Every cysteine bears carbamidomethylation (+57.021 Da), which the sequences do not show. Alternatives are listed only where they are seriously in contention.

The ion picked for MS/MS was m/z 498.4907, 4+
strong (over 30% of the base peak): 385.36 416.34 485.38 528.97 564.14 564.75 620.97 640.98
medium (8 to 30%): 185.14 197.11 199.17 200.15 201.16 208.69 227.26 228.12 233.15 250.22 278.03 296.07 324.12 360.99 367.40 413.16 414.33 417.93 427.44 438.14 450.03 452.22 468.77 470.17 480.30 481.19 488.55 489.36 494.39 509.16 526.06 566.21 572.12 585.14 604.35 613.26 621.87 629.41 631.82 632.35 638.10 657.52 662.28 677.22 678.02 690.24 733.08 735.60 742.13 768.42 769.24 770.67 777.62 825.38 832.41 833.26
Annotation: y3 +LRK at 416.34, y6 +WDD at 832.41, y7++ +H at 485.38, y8++ +S at 528.97, y9++ +A at 564.14, y10++ +I at 620.97, y11++ +I at 677.22, y12++ +E at 742.13, y13++ +A at 777.62, b2 +NY at 278.03, b3 +C at 438.14, b4 +A at 509.16, b5 +E at 638.10, y6 iso1 at 833.26
Top candidate: NYCAEIIASHWDDLRK
Estimated probability: 0.99
Lower-ranked matches: none found
Modifications: only the fixed ones
Formula: C87H131N25O27S
Calculated mass: 1989.9367 Da
Precursor error: -1.5 ppm
Cleavages seen: 10 of 15
Protein: Rabankyrin-5 (Ankfy1, Q810B6)
Position in protein: 184-199
Species: Mus musculus
Neutral mass: 1989.934 Da
Peptide ends: one end was not made by the enzyme
Order not shown by the fragments: N1-Y2, W11-D13, L14-K16

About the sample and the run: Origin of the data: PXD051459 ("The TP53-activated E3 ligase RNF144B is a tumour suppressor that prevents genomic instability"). The sample was prepared from Mus musculus. The peptides come from proteins digested with trypsin. Which instrument and fragmentation? Orbitrap Eclipse and HCD. Fragment m/z values are accurate only to about 0.5.